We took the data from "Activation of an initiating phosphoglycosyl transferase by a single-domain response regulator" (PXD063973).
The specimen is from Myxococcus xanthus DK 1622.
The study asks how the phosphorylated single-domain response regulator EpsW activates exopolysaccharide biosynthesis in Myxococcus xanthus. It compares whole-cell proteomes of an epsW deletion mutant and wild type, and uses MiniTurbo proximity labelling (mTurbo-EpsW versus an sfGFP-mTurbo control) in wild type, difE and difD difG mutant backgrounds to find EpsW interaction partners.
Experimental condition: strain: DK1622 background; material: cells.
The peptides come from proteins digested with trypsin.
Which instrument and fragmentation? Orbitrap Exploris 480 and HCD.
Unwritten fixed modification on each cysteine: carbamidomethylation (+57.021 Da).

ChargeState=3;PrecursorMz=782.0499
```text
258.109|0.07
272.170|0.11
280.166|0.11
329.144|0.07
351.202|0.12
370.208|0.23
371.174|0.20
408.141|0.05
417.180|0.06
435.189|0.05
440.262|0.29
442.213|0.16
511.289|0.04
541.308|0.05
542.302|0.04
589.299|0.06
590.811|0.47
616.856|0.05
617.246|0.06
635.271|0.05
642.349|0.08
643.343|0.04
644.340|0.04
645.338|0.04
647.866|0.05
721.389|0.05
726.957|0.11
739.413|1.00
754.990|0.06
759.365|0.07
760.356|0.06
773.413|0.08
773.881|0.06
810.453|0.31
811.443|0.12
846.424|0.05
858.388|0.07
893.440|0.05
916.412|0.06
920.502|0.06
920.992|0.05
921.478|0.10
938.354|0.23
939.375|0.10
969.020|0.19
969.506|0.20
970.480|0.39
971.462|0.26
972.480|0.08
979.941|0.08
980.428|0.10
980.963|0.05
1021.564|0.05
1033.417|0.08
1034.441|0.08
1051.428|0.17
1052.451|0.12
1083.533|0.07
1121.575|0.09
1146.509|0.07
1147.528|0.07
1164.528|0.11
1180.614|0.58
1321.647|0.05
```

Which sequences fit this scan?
{"ATFDAEGMDLIPLCAPTTPPAR": "99%"}

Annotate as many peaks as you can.
m/z 258.109: int. AEG
m/z 370.208: y7++
m/z 371.174: int. PLC
m/z 417.180: b4-H2O
m/z 435.189: b4
m/z 440.262: y4
m/z 442.213: int. PLCA
m/z 541.308: y5
m/z 590.811: y11++
m/z 635.271: b6
m/z 642.349: y6
m/z 721.389: y7-H2O
m/z 739.413: y7
m/z 810.453: y8
m/z 846.424: y16-H2O++
m/z 938.354: b9
m/z 970.480: y9
m/z 1033.417: b10-H2O
m/z 1051.428: b10
m/z 1146.509: b11-H2O
m/z 1164.528: b11
m/z 1180.614: y11

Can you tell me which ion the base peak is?
That peak, m/z 739.413, is y7: the last 7 residues (PTTPPAR), charge 1+.

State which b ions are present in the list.
b4, b6, b9, b10 and b11.

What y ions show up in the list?
y4, y5, y6, y7, y8, y9 and y11.

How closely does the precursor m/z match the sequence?
The error is +1.7 ppm relative to the theoretical m/z of 782.0486.